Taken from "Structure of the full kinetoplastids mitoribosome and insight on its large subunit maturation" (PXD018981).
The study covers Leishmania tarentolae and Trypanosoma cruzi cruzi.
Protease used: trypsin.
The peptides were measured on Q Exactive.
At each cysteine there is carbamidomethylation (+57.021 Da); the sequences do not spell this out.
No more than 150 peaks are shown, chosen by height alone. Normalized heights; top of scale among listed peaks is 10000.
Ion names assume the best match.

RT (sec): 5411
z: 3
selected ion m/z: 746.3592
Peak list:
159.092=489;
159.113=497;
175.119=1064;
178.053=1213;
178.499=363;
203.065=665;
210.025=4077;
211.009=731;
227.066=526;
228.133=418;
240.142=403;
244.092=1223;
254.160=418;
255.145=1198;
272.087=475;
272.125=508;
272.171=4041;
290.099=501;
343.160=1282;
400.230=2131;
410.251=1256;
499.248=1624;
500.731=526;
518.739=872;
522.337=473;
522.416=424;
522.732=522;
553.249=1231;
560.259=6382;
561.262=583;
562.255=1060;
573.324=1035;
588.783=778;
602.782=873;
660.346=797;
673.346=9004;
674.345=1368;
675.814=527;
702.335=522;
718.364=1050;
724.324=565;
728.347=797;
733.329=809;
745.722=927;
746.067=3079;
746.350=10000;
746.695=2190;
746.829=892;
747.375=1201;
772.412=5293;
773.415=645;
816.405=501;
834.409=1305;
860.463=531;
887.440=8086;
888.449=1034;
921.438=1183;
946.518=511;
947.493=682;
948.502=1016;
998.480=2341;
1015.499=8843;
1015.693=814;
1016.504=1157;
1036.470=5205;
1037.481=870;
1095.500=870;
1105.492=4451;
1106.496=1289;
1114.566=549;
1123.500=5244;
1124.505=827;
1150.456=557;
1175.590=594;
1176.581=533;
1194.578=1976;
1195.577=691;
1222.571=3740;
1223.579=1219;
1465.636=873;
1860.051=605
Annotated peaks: 673.35 y5; 1015.50 y8; 887.44 y7; 560.26 y4; 772.41 y6; 1123.50 b11; 1036.47 b10; 1105.49 b11-H2O; 272.17 y2; 1222.57 b12; 998.48 y8-NH3; 400.23 y3; 1194.58 a12; 499.25 y8-H2O++; 674.35 y5 isotope; 834.41 b8; 1106.50 b11-H2O isotope; 343.16 internal VQD; 410.25 b4; 553.25 b11-H2O++; 244.09 internal QD; 1223.58 b12 isotope; 255.15 y2-NH3; 921.44 b9; 1016.50 y8 isotope; 175.12 y1; 562.26 b11++; 888.45 y7 isotope; 602.78 b12-H2O++; 518.74 b10++; 1037.48 b10 isotope; 1095.50 a11; 1124.51 b11 isotope; 733.33 b14++; 660.35 b6; 1195.58 a12 isotope; 203.07 internal SD; 773.42 y6 isotope; 561.26 y4 isotope; 724.32 b14-H2O++; 1114.57 y9; 675.81 b13++; 702.34 y12++; 272.13 y4-NH3++; 290.10 internal SSD; 816.41 b8-H2O; 272.09 internal SSD-H2O; 228.13 internal VQ; 254.16 b2
Rank 1: RPGVYSSSSDSVQDVLCQPR
Probability correct: 99%
Modifications: only the fixed ones | Elemental formula: C92H149N29O34S | Error: +0.7 ppm | Explained intensity: 72% | Backbone bonds with an ion: 15 of 19 | Measured neutral mass: 2236.056 Da | Order not shown by the fragments: R1-P2, G3-V4, Y5-S6